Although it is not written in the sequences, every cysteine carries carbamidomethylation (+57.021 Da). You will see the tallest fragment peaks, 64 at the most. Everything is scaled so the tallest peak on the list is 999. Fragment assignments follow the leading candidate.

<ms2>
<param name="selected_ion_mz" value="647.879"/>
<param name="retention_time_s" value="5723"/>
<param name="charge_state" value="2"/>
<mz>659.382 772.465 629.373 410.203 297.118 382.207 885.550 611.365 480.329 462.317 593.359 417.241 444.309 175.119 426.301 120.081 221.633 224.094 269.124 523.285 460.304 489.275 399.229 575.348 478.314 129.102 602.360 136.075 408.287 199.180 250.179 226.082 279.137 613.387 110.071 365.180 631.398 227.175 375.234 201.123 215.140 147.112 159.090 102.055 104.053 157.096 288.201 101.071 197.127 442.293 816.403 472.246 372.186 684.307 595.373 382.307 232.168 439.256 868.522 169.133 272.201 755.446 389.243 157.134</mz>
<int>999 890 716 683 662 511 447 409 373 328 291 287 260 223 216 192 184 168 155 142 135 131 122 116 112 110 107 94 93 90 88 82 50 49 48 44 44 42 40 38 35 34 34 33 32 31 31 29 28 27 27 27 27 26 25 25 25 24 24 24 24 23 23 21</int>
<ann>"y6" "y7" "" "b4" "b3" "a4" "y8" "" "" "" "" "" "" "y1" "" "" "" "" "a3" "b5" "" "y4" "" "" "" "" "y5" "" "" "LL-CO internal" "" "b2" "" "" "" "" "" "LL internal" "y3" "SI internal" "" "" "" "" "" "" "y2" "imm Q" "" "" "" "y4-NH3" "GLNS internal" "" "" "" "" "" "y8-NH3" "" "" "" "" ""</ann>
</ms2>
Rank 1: (pyro)-QNALLLGLNSIR
Confidence: confident
Close rivals: none in contention
Modified residues: cyclisation to pyroglutamate on the N-terminus; Protein match: tRNA (cytosine(72)-C(5))-methyltransferase NSUN6 (NSUN6, Q8TEA1); Position in protein: 277-288; Species: Homo sapiens; Observed mass: 1293.743 Da; Residues whose order the peaks leave open: Q1-N2

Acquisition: The sample was sourced from Homo sapiens. Experimental condition: material: liver tissue; method: LC-MS/MS, Q Exactive HF. Enzyme: trypsin. MS2 fragmentation method: HCD.